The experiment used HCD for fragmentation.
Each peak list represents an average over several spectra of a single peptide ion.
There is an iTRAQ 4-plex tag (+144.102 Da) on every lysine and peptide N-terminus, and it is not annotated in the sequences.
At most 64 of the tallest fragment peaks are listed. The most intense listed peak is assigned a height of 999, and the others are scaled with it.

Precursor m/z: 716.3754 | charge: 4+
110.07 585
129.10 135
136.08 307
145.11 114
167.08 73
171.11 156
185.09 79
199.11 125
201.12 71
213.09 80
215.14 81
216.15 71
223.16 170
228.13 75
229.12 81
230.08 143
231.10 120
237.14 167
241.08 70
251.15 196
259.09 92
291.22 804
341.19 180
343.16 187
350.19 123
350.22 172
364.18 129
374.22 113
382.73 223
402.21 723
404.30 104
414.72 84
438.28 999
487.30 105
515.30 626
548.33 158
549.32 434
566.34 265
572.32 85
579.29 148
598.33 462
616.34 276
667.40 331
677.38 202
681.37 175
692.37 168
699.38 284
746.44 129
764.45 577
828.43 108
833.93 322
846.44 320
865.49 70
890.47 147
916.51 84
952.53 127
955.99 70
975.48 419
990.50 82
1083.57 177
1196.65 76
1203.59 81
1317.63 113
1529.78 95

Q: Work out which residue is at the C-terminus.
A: Lysine, i.e. K.

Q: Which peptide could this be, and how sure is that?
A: AGELTTEEIDNIVHIMSTPTQFK (0.99)

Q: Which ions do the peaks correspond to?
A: 291.22 [y1], 438.28 [y2], 566.34 [y3], 667.40 [y4], 764.45 [y5], 382.73 [y5^2+], 865.49 [y6], 952.53 [y7], 1083.57 [y8], 1196.65 [y9], 216.15 [b1], 402.21 [b3], 515.30 [b4], 616.34 [b5], 846.44 [b7], 975.48 [b8], 1203.59 [b10], 1317.63 [b11], 1529.78 [b13], 833.93 [b14^2+], 890.47 [b15^2+], 955.99 [b16^2+], 548.33 [y3-H2O], 549.32 [y3-NH3], 746.44 [y5-H2O], 598.33 [b5-H2O], 699.38 [b6-H2O], 828.43 [b7-H2O], 990.50 [b17-H2O^2+], 374.22 [a3], 487.30 [a4], 171.11 [internal TP-CO], 199.11 [internal TP], 201.12 [internal ID-CO], 213.09 [internal TE-H2O], 215.14 [internal LT], 223.16 [internal HI-CO], 228.13 [internal NI], 229.12 [internal ID], 230.08 [internal DN], 231.10 [internal TE], 237.14 [internal VH], 241.08 [internal EE-H2O], 251.15 [internal HI], 259.09 [internal EE], 343.16 [internal IDN], 350.22 [internal IVH], 110.07 [imm H], 145.11 [tag ion]

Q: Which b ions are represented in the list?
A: b1, b3, b4, b5, b7, b8, b10, b11, b13, b14, b15 and b16.

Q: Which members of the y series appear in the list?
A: y1, y2, y3, y4, y5, y6, y7, y8 and y9.

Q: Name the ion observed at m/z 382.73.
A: What appears at m/z 382.73 is y5^2+, namely the last 5 residues (PTQFK), charge 2+.